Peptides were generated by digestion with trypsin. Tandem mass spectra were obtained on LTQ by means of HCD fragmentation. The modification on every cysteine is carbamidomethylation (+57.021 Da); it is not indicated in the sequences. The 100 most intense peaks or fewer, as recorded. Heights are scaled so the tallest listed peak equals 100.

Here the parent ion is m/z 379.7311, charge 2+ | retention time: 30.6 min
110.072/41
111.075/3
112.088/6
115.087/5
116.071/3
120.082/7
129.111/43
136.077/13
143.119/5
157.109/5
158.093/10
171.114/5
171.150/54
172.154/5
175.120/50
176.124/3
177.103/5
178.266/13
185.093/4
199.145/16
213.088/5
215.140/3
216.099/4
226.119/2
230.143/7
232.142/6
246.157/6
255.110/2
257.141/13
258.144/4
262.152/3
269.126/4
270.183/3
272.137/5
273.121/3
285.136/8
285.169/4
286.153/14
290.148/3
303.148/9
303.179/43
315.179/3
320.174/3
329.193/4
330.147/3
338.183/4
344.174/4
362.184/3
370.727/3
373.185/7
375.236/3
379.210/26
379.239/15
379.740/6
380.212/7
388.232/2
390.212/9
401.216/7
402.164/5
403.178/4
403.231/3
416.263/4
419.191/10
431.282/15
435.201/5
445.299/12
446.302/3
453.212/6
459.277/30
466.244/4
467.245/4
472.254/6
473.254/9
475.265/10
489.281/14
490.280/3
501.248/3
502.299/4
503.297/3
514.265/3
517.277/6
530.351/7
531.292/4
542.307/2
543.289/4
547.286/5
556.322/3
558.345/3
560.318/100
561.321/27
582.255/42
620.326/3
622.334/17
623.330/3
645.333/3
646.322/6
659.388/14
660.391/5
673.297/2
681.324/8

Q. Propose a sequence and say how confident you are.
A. VVAVSQR (0.99)

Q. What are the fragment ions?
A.
R-NH3 immonium	112.09
y1-H2O	157.11
y1-NH3	158.09
a2	171.15
a2 isotope	172.15
y1	175.12
y1 isotope	176.12
b2	199.15
internal AVS	258.14
b3	270.18
y2-H2O	285.17
y2-NH3	286.15
y2	303.18
parent-H2O++	370.73
y3-NH3	373.19
y3	390.21
y4-NH3	472.25
y4	489.28
y4 isotope	490.28
y5-H2O	542.31
y5-NH3	543.29
y5	560.32
y5 isotope	561.32
y6	659.39
y6 isotope	660.39

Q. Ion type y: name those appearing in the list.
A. y1, y2, y3, y4, y5 and y6.

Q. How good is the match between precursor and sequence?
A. Calculated m/z 379.7296 implies an error of +4.0 ppm.

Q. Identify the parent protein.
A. HTH-type transcriptional regulator TtuA (RHE_PB00016, Q2K1U4), residues 253 to 259.

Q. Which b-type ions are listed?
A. b2 and b3.